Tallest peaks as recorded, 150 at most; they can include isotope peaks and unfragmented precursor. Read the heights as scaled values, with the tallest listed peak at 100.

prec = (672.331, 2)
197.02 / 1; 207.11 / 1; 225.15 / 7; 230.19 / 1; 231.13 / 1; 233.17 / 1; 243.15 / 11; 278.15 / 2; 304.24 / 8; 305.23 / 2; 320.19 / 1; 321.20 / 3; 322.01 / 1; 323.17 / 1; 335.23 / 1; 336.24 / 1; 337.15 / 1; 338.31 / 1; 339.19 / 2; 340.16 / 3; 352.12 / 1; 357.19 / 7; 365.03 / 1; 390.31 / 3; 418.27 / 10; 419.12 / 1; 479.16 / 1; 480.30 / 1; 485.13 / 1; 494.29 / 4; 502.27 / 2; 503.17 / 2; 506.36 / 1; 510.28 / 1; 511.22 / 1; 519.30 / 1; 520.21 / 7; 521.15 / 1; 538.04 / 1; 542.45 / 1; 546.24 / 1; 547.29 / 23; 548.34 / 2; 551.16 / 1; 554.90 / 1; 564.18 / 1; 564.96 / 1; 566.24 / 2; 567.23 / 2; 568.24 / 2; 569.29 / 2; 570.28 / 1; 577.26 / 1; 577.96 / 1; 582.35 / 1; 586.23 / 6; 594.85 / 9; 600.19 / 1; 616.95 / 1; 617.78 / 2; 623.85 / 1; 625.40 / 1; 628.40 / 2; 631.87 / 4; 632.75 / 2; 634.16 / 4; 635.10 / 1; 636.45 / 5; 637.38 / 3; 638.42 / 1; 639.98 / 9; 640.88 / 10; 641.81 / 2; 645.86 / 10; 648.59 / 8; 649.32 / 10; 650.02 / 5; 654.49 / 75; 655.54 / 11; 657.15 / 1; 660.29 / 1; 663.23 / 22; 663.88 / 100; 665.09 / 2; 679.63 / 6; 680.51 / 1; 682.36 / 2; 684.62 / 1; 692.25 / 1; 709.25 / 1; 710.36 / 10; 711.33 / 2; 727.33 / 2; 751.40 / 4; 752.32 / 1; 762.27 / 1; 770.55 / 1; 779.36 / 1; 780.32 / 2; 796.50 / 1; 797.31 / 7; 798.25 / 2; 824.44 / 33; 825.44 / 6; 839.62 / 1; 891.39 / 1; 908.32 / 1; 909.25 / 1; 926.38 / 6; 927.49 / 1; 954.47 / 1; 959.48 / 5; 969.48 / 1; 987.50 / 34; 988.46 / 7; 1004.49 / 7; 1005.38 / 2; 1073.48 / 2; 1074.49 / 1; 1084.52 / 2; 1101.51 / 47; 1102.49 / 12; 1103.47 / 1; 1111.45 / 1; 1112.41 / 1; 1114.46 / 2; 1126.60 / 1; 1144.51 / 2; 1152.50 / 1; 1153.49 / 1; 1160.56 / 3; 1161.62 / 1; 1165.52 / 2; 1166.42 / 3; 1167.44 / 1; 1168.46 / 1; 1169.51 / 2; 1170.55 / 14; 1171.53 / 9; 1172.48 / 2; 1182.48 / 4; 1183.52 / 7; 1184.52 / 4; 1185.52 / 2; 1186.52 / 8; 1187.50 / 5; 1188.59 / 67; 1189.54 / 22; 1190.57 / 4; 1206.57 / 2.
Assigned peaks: 225.15 -> y2-H2O+; 243.15 -> y2+; 340.16 -> y3-NH3+; 357.19 -> y3+; 390.31 -> a1+; 418.27 -> b1+; 419.12 -> b1+ iso1; 520.21 -> y4+; 521.15 -> y4+ iso1; 547.29 -> b2+; 548.34 -> b2+ iso1; 634.16 -> y5+; 635.10 -> y5+ iso1; 663.23 -> parent-H2O++; 682.36 -> a3+; 710.36 -> b3+; 711.33 -> b3+ iso1; 780.32 -> y6-NH3+; 797.31 -> y6+; 798.25 -> y6+ iso1; 824.44 -> b4+; 825.44 -> b4+ iso1; 926.38 -> y7+; 927.49 -> y7+ iso1; 959.48 -> a5+; 987.50 -> b5+; 988.46 -> b5+ iso1; 1084.52 -> b6-NH3+; 1101.51 -> b6+; 1102.49 -> b6+ iso1; 1160.56 -> a7+; 1170.55 -> b7-H2O+; 1188.59 -> b7+; 1189.54 -> b7+ iso1
Putative IDs: {"[TMTpro]-LEYNYNSH": "confident"}
Chemical formula: C54[13C]7H87N13[15N]2O19 | Theoretical neutral mass: 1342.6478 Da | Bond coverage: 7 of 7 | Species: Aequorea victoria | Peptide ends: one end was not made by the enzyme | Stretches of unproven order: none

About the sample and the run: Organism(s): Homo sapiens. Sample conditions: strain: HEK293; material: streptavidin pulldown of cell lysate; extract: biotinylated proteins (BASU proximity labelling, streptavidin enrichment); mixed conditions: ZIKV sfRNA-BoxB or control RNA motif, Zika virus or mock infection. Proteins were cut into peptides with trypsin. Spectra were recorded on Q Exactive HF using CID fragmentation. The fragment scans are low resolution (about ±0.5 m/z).